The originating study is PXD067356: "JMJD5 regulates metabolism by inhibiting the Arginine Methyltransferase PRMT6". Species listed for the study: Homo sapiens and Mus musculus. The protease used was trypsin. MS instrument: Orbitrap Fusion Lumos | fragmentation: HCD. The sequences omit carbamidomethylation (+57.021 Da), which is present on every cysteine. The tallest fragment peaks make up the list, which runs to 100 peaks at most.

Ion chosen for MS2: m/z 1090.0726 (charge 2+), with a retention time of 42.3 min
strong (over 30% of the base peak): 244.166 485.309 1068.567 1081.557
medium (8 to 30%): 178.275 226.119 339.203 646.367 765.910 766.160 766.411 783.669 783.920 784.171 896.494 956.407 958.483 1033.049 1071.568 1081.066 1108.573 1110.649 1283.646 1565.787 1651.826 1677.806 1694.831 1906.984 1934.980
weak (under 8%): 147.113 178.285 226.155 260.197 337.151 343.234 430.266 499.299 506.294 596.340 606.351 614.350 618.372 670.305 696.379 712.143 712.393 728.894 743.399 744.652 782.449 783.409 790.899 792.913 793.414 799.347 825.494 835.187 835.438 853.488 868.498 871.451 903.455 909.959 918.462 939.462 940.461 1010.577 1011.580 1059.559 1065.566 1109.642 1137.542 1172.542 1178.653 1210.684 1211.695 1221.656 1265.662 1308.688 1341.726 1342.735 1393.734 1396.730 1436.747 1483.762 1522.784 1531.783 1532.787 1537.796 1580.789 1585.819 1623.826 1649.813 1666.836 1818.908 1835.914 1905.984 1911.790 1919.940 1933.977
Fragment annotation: y1 at 147.11 | y2 at 260.20 | internal PQL at 339.20 | y4 at 485.31 | y5-H2O at 596.34 | y5 at 614.35 | internal PDLSQE at 670.31 | b6 at 696.38 | y6 at 743.40 | b7 at 783.41 | a8 at 868.50 | y7 at 871.45 | b8 at 896.49 | y8 at 958.48 | y18²⁺ at 1033.05 | y9 at 1071.57 | parent-H2O²⁺ at 1081.07 | parent-NH3²⁺ at 1081.56 | b10 at 1108.57 | b11 at 1221.66 | y11 at 1283.65 | b12 at 1308.69 | y12 at 1396.73 | b13 at 1436.75 | y13 at 1483.76 | a14 at 1537.80 | b14 at 1565.79 | a15 at 1666.84 | b15-NH3 at 1677.81 | b15 at 1694.83 | b17 at 1919.94
Best hit: [+43.0058]-APSRQISLPDLSQEEPQLK
Conf.: likely, 75%
Alternative assignments: other (long shot, 25%)